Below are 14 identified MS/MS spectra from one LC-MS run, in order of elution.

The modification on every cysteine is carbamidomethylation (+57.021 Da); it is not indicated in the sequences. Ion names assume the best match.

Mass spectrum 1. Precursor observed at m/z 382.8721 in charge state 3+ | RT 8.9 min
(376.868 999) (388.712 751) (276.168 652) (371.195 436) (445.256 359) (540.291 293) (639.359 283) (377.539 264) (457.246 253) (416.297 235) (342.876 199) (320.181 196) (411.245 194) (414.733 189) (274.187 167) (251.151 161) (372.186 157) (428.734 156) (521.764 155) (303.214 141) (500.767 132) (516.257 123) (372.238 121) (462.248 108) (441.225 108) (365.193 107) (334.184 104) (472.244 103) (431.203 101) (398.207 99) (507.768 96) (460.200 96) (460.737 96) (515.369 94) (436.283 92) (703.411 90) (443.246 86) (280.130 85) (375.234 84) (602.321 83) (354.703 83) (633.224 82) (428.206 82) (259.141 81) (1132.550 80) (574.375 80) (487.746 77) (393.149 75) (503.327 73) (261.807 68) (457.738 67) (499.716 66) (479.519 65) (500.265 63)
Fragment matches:
y2 +VR	274.187
y3 +H	411.245
y4 +E	540.291
y5 +V	639.359
y5++	320.181
y6++ +H	388.712
y7++ +L	445.256
b3 +EQL	371.195
y8-NH3++	500.767
b7-H2O++	428.206
p-H2O+++	376.868
internal LH	251.151
Match: EQLHVEHVR, 99%

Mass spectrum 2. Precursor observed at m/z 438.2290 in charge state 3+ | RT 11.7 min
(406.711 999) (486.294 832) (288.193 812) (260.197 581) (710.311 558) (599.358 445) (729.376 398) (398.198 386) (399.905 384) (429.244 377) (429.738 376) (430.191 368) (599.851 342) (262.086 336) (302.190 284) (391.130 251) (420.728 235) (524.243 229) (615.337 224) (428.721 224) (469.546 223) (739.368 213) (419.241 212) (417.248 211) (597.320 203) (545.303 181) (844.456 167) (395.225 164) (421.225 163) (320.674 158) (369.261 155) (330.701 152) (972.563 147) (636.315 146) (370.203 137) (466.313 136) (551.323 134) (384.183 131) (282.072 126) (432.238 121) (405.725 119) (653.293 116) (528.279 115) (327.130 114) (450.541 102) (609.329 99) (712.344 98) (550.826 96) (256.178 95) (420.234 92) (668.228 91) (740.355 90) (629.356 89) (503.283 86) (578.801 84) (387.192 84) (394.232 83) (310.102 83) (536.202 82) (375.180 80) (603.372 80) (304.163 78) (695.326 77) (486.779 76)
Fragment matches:
y2 +ER	304.163
y4 +GY	524.243
y5 +E	653.293
y6 +G	710.311
b2 +VR	256.178
b3 +L	369.261
b4 +P	466.313
b5 +H	603.372
b5++	302.190
b6++ +G	330.701
b7++ +E	395.225
Match: VRLPHGEGYER, 90%
Probable second peptide in the scan: M(+15.99)NEPEIK, 2+, precursor 438.71. Ions: y2 260.197, b2 262.086, b3 391.130, y4 486.294, y5 615.337, y6 729.376

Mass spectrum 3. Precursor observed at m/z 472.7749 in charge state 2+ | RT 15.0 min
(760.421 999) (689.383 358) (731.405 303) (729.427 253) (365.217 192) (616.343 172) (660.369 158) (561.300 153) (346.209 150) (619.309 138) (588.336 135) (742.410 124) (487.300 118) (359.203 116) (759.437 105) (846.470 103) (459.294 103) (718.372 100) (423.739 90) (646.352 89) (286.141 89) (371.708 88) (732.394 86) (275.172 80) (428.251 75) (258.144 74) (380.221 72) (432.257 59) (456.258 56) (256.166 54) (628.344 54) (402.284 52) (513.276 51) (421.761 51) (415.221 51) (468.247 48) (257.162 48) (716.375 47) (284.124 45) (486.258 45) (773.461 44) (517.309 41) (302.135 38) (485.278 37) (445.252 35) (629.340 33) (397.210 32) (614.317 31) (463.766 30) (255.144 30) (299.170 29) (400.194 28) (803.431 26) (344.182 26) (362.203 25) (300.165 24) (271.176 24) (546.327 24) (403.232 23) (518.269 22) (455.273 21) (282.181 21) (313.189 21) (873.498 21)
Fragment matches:
y2 +QK	275.172
y3 +A	346.209
y4 +I	459.294
y5 +E	588.336
y6 +T	689.383
y7 +A	760.421
y8 +L	873.498
b3 +ALA	256.166
b5 +TE	486.258
y2-H2O	257.162
y2-NH3	258.144
y7-H2O	742.410
y7-H2O++	371.708
y8-H2O++	428.251
b5-H2O	468.247
p-H2O++	463.766
internal ATE-H2O	284.124
internal ATE	302.135
internal IAQ	313.189
internal TEI	344.182
Match: ALATEIAQK, 99%
Probable second peptide in the scan: EVVSELDR, 2+, precursor 473.75. Ions: y3 403.232, b4 415.221, y5 619.309, y6 718.372

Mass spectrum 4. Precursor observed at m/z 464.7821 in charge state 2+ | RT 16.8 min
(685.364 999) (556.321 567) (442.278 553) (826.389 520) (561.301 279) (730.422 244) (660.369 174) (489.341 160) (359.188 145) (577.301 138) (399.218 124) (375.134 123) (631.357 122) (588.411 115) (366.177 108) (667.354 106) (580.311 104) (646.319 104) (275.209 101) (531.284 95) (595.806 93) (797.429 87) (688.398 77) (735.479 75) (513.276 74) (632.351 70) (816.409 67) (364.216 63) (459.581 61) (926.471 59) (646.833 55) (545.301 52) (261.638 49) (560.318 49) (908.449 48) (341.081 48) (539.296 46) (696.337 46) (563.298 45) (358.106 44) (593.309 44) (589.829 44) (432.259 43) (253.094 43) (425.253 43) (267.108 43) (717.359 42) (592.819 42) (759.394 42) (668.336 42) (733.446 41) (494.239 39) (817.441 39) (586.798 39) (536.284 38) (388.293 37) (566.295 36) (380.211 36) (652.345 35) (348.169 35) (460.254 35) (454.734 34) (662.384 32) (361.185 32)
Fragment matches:
y4	432.259
y5 +Q	560.318
y6 +A	631.357
y7 +V	730.422
Match: VVVAQLGSR, 90%
Probable second peptide in the scan: TNAENEFVTIKK, 3+, precursor 465.25. Ions: y2 275.209, y3 388.293, y4 489.341, y5 588.411, y6 735.479

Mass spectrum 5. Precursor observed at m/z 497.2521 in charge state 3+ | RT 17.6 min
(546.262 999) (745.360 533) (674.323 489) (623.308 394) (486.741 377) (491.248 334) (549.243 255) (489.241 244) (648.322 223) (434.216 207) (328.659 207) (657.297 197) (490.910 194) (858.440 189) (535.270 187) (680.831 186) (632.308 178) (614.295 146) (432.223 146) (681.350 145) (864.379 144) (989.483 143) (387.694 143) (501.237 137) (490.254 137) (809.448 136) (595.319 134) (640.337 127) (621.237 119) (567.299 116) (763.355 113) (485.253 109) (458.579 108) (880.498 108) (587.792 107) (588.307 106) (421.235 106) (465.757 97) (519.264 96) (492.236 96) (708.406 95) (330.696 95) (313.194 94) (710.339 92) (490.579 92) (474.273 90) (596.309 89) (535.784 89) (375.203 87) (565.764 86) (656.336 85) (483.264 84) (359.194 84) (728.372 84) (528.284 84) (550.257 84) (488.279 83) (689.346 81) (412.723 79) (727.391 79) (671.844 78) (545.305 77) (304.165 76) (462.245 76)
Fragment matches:
y2 +ER	304.165
y3 +A	375.203
y4 +G	432.223
y5 +G	489.241
y6 +G	546.262
y7 +Q	674.323
y8 +A	745.360
y9 +I	858.440
y10 +M	989.483
b7	632.308
y7-NH3	657.297
y7-H2O++	328.659
y10-NH3++	486.741
y11-H2O++	535.784
b6-H2O	483.264
b7-H2O	614.295
b8-H2O	727.391
p-H2O+++	491.248
internal STAV	359.194
Match: AASTAVMIAQGGGAER, 99%

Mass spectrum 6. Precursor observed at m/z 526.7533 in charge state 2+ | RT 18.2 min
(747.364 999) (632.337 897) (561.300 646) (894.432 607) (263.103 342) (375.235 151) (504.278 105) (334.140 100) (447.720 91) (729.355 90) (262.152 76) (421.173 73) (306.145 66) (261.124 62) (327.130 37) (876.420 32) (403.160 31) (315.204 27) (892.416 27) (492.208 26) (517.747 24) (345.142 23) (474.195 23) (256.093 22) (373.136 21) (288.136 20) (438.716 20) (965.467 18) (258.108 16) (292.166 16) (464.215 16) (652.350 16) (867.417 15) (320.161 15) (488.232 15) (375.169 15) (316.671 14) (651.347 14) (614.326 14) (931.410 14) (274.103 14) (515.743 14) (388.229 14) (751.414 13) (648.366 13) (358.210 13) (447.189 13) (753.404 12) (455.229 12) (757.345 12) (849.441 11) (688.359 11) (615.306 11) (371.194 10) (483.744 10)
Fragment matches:
y2 +SR	262.152
y3 +L	375.235
y4 +E	504.278
y5 +G	561.300
y6 +A	632.337
y6++	316.671
y7 +D	747.364
y8 +F	894.432
y8++	447.720
y9 +A	965.467
b3 +SAF	306.145
b4 +D	421.173
b5 +A	492.208
y3-NH3	358.210
y6-H2O	614.326
y6-NH3	615.306
y7-H2O	729.355
y8-H2O	876.420
y8-H2O++	438.716
b3-H2O	288.136
b4-H2O	403.160
b5-H2O	474.195
a5	464.215
p-H2O++	517.747
internal AGE	258.108
internal FD	263.103
internal AFD	334.140
internal AGEL	371.194
internal DAGE	373.136
Match: SAFDAGELSR, 99%

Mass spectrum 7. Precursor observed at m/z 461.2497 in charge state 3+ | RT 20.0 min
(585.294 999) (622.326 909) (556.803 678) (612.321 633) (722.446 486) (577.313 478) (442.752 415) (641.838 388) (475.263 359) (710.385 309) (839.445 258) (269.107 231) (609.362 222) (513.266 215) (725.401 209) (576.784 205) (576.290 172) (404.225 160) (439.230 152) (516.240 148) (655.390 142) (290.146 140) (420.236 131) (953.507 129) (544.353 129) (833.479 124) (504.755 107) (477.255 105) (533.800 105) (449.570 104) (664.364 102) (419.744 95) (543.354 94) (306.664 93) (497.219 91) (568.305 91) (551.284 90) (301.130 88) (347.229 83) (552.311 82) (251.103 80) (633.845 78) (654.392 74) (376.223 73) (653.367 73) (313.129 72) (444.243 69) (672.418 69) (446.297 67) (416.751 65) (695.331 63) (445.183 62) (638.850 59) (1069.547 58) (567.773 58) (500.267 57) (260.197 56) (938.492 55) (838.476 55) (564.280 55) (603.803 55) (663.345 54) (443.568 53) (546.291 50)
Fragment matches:
y3 +QTR	404.225
y4 +A	475.263
y5 +H	612.321
y5++	306.664
y6 +L	725.401
y7 +N	839.445
y8++ +W	513.266
y10++ +GS	585.294
y11++ +L	641.838
y8-NH3++	504.755
y10-H2O++	576.290
y10-NH3++	576.784
internal GSWN	445.183
Match: VLGSWNLHAQTR, 99%
Probable second peptide in the scan: AQIYVLSK, 2+, precursor 461.27. Ions: y3 347.229, y4 446.297, y5 609.362, y6 722.446

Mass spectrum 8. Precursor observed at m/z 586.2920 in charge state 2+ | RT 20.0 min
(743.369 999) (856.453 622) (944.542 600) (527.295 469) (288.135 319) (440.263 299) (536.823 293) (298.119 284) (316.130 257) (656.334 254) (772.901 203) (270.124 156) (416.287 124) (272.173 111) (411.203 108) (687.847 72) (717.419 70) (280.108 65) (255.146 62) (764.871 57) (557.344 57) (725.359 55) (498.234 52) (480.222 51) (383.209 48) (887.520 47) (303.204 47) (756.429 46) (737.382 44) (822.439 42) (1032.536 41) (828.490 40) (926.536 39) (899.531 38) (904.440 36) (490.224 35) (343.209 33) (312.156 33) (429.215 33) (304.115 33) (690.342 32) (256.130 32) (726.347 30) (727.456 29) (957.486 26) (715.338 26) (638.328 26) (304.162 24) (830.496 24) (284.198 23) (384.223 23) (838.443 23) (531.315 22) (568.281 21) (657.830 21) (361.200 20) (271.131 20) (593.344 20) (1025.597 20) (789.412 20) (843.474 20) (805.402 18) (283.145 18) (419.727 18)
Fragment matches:
y2 +PR	272.173
y3 +A	343.209
y4 +P	440.263
y5 +S	527.295
y6 +E	656.334
y7 +S	743.369
y8 +L	856.453
b2 +EW	316.130
b3 +L	429.215
y2-NH3	255.146
y6-H2O	638.328
y7-H2O	725.359
y7-NH3	726.347
y8-H2O	838.443
y8-H2O++	419.727
b2-H2O	298.119
b3-H2O	411.203
b4-H2O	498.234
a2	288.135
internal SPA	256.130
internal SES	304.115
Match: EWLSESPAPR, 99%
Probable second peptide in the scan: VKGGLSVDIGVK, 2+, precursor 586.35. Ions: y3 303.204, y4 416.287, y5 531.315, y7 717.419, b8 756.429, y8 830.496, y9 887.520, b10 926.536, y10 944.542, b11 1025.597

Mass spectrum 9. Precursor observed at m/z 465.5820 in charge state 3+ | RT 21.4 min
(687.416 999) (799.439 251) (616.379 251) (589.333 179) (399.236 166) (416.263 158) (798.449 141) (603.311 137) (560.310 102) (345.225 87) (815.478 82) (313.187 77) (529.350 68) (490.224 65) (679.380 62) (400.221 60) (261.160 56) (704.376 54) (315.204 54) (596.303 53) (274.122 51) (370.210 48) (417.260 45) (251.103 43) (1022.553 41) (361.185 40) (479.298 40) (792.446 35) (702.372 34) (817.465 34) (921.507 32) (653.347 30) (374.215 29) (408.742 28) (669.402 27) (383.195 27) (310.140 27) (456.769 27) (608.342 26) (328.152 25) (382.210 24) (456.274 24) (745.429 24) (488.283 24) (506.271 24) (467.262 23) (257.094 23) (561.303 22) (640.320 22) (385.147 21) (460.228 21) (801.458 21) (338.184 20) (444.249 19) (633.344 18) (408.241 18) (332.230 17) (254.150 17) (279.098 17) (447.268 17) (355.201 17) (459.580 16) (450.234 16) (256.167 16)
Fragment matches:
y3 +DAR	361.185
y4 +E	490.224
y5 +I	603.311
y6 +V	702.372
y7 +P	799.439
y7++	400.221
b3 +ALA	256.167
b4 +N	370.210
b5 +P	467.262
b6 +E	596.303
y12-H2O++	653.347
b5-NH3	450.234
p-H2O+++	459.580
Match: ALANPEPVIEDAR, 99%
Probable second peptide in the scan: LQASLAGLR, 2+, precursor 464.78. Ions: b3 313.187, y3 345.225, y4 416.263, y5 529.350, y6 616.379, y7 687.416, y8 815.478

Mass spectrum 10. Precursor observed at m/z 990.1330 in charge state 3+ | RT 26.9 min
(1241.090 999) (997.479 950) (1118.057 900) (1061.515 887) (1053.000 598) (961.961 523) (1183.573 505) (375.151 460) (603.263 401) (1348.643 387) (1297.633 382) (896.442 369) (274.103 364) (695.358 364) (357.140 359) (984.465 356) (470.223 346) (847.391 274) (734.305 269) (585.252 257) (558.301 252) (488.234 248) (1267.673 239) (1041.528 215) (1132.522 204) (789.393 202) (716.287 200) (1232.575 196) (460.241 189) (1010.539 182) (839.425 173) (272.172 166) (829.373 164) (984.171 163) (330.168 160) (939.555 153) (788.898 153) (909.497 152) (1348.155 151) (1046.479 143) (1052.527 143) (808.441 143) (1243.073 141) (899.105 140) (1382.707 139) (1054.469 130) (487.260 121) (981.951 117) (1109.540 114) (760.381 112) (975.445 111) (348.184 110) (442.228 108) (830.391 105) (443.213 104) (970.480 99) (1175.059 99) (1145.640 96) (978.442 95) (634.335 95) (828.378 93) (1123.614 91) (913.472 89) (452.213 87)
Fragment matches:
y2 +PR	272.172
y4 +NT	487.260
y5 +A	558.301
y6 +H	695.358
y6++	348.184
y7 +L	808.441
y8 +T	909.497
y9 +T	1010.539
y10 +L	1123.614
y12 +GS	1267.673
y12++	634.335
y13 +D	1382.707
y14++ +H	760.381
y15++ +G	788.898
y16++ +T	839.425
y17++ +N	896.442
y18++ +M	961.961
y19++ +A	997.479
y20++ +Q	1061.515
y21++ +L	1118.057
y22++ +M	1183.573
y23++ +D	1241.090
y24++ +L	1297.633
y25++ +T	1348.155
y25+++	899.105
b3 +SGE	274.103
b4 +T	375.151
b5 +L	488.234
b6 +D	603.263
b7 +M	734.305
b8 +L	847.391
b9 +Q	975.445
b10 +A	1046.479
y20-NH3++	1053.000
y21-NH3++	1109.540
y22-NH3++	1175.059
b4-H2O	357.140
b5-H2O	470.223
b6-H2O	585.252
b7-H2O	716.287
b8-H2O	829.373
b24-H2O++	1232.575
a5	460.241
p-NH3+++	984.465
internal TLD	330.168
y15++ iso1	789.393
Match: SGETLDMLQAMNTGHDGSLTTLHANTPR, 99%

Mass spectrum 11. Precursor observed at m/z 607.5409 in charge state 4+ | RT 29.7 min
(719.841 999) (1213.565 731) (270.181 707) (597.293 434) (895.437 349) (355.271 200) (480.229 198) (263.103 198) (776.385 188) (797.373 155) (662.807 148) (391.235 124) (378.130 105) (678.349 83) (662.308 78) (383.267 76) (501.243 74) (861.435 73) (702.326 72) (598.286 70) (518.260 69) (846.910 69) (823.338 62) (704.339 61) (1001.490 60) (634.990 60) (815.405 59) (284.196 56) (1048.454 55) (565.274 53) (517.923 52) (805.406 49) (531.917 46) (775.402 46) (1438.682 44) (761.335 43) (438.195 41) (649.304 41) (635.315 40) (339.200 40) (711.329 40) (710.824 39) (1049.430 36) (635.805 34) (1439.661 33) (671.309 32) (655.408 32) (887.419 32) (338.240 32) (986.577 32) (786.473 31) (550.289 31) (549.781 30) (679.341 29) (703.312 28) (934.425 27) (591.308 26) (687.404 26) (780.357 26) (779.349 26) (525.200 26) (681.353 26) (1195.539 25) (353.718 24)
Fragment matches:
y5++	353.718
y8++ +NYD	549.781
y10++ +GD	635.805
y11++ +H	704.339
y13++ +GE	797.373
y13+++	531.917
y14++ +V	846.910
y15++ +P	895.437
y15+++	597.293
y16+++ +I	634.990
b2 +FD	263.103
b4 +FD	525.200
y9-H2O++	598.286
internal DFD	378.130
Match: FDFDIPVGEHGDNYDRYLVR, 90%

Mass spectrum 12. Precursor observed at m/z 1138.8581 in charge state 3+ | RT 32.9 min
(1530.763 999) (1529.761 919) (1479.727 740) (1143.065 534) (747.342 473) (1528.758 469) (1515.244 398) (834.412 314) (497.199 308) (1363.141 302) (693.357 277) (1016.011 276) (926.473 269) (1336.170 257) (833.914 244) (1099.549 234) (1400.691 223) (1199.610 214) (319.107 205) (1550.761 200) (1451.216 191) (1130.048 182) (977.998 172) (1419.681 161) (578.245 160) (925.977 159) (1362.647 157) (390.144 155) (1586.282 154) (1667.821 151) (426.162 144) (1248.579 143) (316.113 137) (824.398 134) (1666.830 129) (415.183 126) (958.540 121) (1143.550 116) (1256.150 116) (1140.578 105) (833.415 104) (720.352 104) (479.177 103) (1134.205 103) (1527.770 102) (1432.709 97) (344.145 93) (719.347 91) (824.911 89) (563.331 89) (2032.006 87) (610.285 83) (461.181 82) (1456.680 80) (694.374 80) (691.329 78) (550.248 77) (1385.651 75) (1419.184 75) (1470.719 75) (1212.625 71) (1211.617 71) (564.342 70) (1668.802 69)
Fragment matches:
y6	693.357
y7 +M	824.398
y12	1385.651
y13 +A	1456.680
y19++	1016.011
y26++	1419.184
b3 +VDE	344.145
b4 +A	415.183
b5 +Y	578.245
b6 +I	691.329
y21-H2O++	1130.048
a5	550.248
y26++ iso1	1419.681
Match: VDEAYITQSMMDPGAHLVAGYQNVMPTYQGK, 90%

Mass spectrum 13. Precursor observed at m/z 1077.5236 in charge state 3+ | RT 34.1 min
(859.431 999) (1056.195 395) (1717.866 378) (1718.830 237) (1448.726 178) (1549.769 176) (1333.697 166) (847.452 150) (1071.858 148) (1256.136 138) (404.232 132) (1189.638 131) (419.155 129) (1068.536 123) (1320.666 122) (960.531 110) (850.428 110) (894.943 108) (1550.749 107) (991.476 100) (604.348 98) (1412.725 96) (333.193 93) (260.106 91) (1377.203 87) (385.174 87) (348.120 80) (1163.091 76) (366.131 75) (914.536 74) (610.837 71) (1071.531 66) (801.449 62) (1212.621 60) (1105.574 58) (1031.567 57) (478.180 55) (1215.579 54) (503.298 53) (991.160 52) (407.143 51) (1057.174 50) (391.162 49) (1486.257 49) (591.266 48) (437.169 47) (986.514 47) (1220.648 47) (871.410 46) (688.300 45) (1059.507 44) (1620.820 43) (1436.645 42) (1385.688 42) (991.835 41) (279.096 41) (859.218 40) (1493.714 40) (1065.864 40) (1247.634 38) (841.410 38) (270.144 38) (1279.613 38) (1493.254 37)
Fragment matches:
y7	801.449
y8 +I	914.536
y18++	986.514
y20++ +HT	1105.574
y21++ +D	1163.091
y22++ +V	1212.621
y23++ +S	1256.136
y24++ +E	1320.666
y25++ +L	1377.203
y26++ +A	1412.725
y27++ +M(+15.99)	1486.257
y27+++	991.160
b2 +MQ	260.106
b3 +M(+15.99)	407.143
b4 +A	478.180
b5 +L	591.266
b22++	1215.579
b23++ +Q	1279.613
b26++ +ANE	1436.645
y23-NH3++	1247.634
p-CH4SO+++	1056.195
p-H2O+++	1071.531
p-NH3+++	1071.858
Match: MQM(+15.99)ALESVDHTAASIEEEAEKIQANELVK, 90%
Probable second peptide in the scan: YDSAPATDGSGTALGWTVAWK, 2+, precursor 1077.51. Ions: y2 333.193, b3 366.131, y3 404.232, b4 437.169, y4 503.298, y5 604.348, y7 847.452, y8 960.531, y9 1031.567, y11 1189.638, y13 1333.697, y14 1448.726, y15 1549.769, y17 1717.866

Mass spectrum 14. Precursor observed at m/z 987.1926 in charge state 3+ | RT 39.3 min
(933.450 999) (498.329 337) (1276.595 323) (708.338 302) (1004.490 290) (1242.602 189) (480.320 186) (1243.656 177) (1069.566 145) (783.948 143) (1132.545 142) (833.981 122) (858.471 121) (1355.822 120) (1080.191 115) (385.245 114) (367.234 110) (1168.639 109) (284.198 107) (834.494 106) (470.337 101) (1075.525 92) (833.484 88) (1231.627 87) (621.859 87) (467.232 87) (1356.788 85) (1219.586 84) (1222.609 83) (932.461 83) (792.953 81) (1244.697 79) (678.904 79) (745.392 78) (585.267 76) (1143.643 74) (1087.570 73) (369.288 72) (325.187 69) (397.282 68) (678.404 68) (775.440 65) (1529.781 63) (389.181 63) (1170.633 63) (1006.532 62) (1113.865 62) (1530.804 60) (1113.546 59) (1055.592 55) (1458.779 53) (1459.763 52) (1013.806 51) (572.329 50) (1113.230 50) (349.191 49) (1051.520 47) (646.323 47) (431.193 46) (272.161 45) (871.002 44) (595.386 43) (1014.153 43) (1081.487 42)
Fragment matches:
y3 +AMK	349.191
y6 +PFD	708.338
y9 +PGA	933.450
y9++	467.232
y10 +A	1004.490
y11 +A	1075.525
y12 +G	1132.545
y13 +S	1219.586
y14 +G	1276.595
y25++	1231.627
b3 +LLG	284.198
b4 +L	397.282
b5 +T	498.329
b6 +P	595.386
b11	1143.643
y25-H2O++	1222.609
b5-H2O	480.320
a4	369.288
a5	470.337
internal GLT	272.161
internal LGLT	385.245
internal APFD	431.193
internal PGAPFD	585.267
internal PPPPQE	646.323
Match: LLGLTPPPPQEVIQTVGSGAAPGAPFDAMK, 90%

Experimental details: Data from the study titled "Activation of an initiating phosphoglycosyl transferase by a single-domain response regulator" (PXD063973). Organism(s): Myxococcus xanthus DK 1622. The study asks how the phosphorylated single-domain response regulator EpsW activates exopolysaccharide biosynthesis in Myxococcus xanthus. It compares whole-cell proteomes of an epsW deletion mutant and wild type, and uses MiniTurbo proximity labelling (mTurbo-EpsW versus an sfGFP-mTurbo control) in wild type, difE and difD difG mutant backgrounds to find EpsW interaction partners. Recorded for this sample: strain: DK1622 background; material: cells. The peptides result from digestion with trypsin. The measurements used Orbitrap Exploris 480 as the mass spectrometer and HCD for fragmentation.